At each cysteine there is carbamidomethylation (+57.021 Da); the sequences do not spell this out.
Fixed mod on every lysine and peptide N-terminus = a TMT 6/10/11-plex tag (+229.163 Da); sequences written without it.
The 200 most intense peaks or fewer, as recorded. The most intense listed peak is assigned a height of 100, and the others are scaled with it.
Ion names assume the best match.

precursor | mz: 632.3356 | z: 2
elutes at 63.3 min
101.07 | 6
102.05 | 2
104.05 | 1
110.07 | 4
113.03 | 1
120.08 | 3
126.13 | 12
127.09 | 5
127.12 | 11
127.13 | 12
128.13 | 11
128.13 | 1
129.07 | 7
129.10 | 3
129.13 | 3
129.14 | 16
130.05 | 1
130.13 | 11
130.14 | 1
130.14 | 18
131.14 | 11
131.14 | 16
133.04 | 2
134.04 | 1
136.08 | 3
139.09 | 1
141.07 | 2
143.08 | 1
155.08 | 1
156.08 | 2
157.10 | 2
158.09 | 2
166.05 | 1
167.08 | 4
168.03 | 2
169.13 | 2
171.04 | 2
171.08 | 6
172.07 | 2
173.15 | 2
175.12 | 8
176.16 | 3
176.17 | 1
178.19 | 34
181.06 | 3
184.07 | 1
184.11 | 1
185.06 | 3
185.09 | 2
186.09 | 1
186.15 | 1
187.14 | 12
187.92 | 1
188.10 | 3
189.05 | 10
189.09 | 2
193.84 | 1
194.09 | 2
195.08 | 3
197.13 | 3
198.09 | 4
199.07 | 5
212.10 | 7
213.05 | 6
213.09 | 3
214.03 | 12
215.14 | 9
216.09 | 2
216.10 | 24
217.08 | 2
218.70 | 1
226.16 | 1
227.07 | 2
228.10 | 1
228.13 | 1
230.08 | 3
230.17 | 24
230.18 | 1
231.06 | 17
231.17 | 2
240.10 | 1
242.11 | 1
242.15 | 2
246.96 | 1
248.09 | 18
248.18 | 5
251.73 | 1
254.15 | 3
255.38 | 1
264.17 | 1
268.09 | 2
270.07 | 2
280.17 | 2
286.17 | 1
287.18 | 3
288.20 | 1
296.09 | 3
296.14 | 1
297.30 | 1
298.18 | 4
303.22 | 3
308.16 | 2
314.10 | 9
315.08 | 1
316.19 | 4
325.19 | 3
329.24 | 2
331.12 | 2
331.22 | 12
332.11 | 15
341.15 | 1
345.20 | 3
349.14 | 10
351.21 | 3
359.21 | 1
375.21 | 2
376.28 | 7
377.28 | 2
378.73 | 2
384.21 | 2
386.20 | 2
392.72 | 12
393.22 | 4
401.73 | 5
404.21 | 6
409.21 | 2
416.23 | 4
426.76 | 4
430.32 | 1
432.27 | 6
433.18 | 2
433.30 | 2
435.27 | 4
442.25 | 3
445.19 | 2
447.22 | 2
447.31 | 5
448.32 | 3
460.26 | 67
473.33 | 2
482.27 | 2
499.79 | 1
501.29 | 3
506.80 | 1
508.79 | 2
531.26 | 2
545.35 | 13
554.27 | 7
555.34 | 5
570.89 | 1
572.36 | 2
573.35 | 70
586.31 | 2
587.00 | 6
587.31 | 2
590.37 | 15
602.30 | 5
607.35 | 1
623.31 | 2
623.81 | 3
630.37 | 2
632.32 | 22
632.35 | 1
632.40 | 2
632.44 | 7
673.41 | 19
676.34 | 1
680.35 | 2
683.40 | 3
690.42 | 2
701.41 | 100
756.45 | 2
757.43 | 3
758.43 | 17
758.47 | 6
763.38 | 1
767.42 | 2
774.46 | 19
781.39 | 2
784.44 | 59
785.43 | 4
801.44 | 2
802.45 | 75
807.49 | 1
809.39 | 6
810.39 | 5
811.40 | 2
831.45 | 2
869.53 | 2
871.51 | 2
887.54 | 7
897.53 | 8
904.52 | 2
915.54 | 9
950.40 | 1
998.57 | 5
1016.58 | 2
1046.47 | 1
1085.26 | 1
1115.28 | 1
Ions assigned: 248.09 is y2 +ND; 349.14 is y3 +T; 331.22 is b1 +T; 460.26 is b2 +E; 573.35 is b3 +L; 701.41 is b4 +Q; 802.45 is b5 +T; 915.54 is b6 +I; 1016.58 is b7 +T; 230.08 is y2-H2O; 231.06 is y2-NH3; 331.12 is y3-H2O; 332.11 is y3-NH3; 445.19 is y4-NH3; 442.25 is b2-H2O; 555.34 is b3-H2O; 683.40 is b4-H2O; 784.44 is b5-H2O; 785.43 is b5-NH3; 897.53 is b6-H2O; 998.57 is b7-H2O; 303.22 is a1; 432.27 is a2; 545.35 is a3; 673.41 is a4; 774.46 is a5; 887.54 is a6; 187.14 is int. TI-CO; 188.10 is int. TN-CO; 197.13 is int. TI-H2O; 198.09 is int. TN-H2O; 215.14 is int. TI; 216.10 is int. TN; 242.15 is int. LQ; 298.18 is int. TIT-H2O; 316.19 is int. TIT; 101.07 is immonium Q; 102.05 is immonium E; 230.17 is tag ion; 126.13 is tag reporter; 127.12 is tag reporter; 127.13 is tag reporter; 128.13 is tag reporter; 128.13 is tag reporter; 129.13 is tag reporter; 129.14 is tag reporter; 130.13 is tag reporter; 130.14 is tag reporter; 130.14 is tag reporter; 131.14 is tag reporter; 131.14 is tag reporter; 231.17 is tag ion 13C
Candidates: {"TELQTITND": 0.99}
Mods: only the fixed ones
Molecular formula: C50[13C]4H91N12[15N]O21
Calculated monoisotopic mass: 1262.6557 Da
Precursor error: +0.7 ppm
Explained intensity: 62%
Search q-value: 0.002
From protein: Collagen alpha-3(VI) chain (COL6A3, P12111)
Location: 1581-1589
Neutral mass: 1262.657 Da
Stretches of unproven order: N8-D9

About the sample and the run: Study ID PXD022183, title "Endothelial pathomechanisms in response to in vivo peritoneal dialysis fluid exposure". Sample origin: Homo sapiens. Proteins were subjected to digestion with trypsin. Instrument and fragmentation method: Q Exactive, HCD.